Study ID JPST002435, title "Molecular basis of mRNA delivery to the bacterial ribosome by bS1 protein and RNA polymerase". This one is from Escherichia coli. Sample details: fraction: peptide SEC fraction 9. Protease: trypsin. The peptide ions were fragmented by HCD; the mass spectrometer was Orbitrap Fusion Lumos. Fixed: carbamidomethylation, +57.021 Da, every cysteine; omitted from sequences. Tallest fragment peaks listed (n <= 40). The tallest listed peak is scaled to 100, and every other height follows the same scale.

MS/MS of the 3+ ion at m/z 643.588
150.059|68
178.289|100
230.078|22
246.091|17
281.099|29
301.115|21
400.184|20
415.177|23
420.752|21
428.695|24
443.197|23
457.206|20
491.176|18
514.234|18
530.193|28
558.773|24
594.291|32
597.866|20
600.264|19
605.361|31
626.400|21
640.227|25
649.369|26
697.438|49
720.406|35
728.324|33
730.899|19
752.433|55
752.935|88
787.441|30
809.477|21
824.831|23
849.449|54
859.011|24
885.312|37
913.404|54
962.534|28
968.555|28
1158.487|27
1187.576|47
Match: NDAADLGAAGGMGGMGGMGGMM
Confidence in the match: 0.90
Could also be: -
Mods: none | Molecular formula: C73H121N23O28S5 | Intensity explained: 27% | Bonds covered: 10 of 21 | Source protein: Chaperonin GroEL (groEL, P0A6F7) | Position in protein: 527-548 | Order not shown by the fragments: N1-D2, A4-L6, G7-A8, A9-G11, G16-G20
Peak identities: y1 = 150.059; b11 = 913.404; y10 = 885.312; b8 = 728.324; y2 = 281.099; b14 = 1158.487; y7 = 640.227; b2 = 230.078; b3 = 301.115; b6 = 600.264; int GGM = 246.091